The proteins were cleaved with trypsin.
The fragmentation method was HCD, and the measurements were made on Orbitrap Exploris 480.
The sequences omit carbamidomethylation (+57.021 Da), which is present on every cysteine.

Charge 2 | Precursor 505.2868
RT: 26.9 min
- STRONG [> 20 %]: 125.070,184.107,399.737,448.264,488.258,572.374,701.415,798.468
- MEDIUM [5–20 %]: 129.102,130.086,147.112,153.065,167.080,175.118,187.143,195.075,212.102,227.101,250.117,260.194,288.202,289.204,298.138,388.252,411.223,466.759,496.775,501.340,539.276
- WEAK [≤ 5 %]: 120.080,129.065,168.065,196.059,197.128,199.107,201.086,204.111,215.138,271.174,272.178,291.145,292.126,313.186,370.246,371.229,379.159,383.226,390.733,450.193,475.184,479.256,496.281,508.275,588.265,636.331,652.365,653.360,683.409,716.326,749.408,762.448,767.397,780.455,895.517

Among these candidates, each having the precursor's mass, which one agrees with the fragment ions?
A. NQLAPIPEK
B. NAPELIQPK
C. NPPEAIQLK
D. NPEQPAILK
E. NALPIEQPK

Candidate C, NPPEAIQLK.

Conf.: firm
Peak labels: y1-H2O at 129.10 | y1-NH3 at 130.09 | y1 at 147.11 | a2 at 184.11 | b2-NH3 at 195.08 | internal-PE-CO at 199.11 | internal-EA at 201.09 | b2 at 212.10 | internal-PE at 227.10 | y2 at 260.19 | b3-H2O at 291.15 | b3-NH3 at 292.13 | internal-PEA at 298.14 | internal-AIQ at 313.19 | y3-H2O at 370.25 | y3-NH3 at 371.23 | y3 at 388.25 | y7-H2O^2 at 390.73 | y7^2 at 399.74 | internal-PEAI at 411.22 | y8^2 at 448.26 | prec-H2O^2 at 496.28 | prec-NH3^2 at 496.78 | y4 at 501.34 | internal-PPEAI at 508.28 | internal-PEAIQ at 539.28 | y5 at 572.37 | internal-PPEAIQ at 636.33 | internal-PEAIQL at 652.37 | y6-H2O at 683.41 | y6 at 701.42 | y7-H2O at 780.46 | y7 at 798.47 | y8 at 895.52